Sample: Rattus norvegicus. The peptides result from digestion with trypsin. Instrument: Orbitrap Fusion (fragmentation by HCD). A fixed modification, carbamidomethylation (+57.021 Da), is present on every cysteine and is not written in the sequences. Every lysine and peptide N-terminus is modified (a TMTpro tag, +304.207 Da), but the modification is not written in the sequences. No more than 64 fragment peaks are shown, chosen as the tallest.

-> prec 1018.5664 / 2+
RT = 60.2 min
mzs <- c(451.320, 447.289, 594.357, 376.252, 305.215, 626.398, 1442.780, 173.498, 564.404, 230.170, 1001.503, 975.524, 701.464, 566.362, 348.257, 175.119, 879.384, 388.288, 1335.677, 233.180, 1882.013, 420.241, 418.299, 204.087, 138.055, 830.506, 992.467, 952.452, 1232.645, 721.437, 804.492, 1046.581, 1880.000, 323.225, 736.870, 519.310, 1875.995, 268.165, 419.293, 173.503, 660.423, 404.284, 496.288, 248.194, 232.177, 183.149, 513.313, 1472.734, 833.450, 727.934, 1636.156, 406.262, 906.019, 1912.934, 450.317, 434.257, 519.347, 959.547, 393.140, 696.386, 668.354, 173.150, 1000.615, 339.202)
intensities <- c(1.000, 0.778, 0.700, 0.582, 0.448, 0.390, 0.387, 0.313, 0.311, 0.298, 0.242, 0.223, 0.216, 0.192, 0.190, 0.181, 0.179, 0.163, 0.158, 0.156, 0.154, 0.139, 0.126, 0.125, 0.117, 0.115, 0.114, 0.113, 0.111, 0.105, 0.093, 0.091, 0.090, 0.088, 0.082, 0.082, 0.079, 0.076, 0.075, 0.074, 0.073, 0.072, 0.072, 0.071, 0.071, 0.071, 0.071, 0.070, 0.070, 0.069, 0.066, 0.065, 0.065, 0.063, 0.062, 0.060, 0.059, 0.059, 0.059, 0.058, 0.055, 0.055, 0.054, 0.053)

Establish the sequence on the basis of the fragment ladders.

A precursor at m/z 1018.5664 with charge 2+ means a neutral mass of 2035.118 Da.

y series from the C-terminal end, starting value H2O + H+ (19.018):
y1 451.320: +432.302 = K(+304.21)
y2 564.404: +113.084 = L/I
y3 701.464: +137.060 = H
y4 830.506: +129.042 = E
y5 959.547: +129.041 = E
y6 1046.581: +87.034 = S
y ion 1232.645: +186.064 = possibly W, or A + D, or E + G (order not shown)
y ion 1442.780: +210.135 = possibly L/I + P (order not shown)
What remains between the final y ion and the whole peptide (MH+)? 593.35 = a gap (residues unknown)

b-ion ladder, read starting at the N-terminus, from a single proton (1.007):
b1 376.252: +375.245 = A with the terminal +304.21
b2 447.289: +71.037 = A
b3 594.357: +147.068 = F
b5 804.492: +210.135 = possibly L/I + P (order not shown)
b ion 1335.677: +531.185 = a gap (residues unknown)
b ion 1472.734: +137.057 = H
End of the b ladder to MH+ - H2O: 545.38 = possibly K(+304.21) + L/I (order not shown)

Combined: AAF[210.135][186.064]SEEHLK. These steps give only the mass of each gap. Mass does not tell L from I, so L stands for either.

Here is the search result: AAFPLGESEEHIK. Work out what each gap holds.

- PL: calculated 210.137, observed 210.135
- GE: calculated 186.064, observed 186.064
Peptide mass: 2035.124 Da (calculated).

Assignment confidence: firm, 99%
Peaks accounted for:
ion	m/z
y1	451.320
y2	564.404
y3	701.464
y4	830.506
y5	959.547
y6	1046.581
y8	1232.645
y10	1442.780
b1	376.252
b2	447.289
b3	594.357
b5	804.492
b10	1335.677
b11	1472.734
b11++	736.870
a1	348.257
a2	419.293
a3	566.362
internal-PLG	268.165
cleaved tag	305.215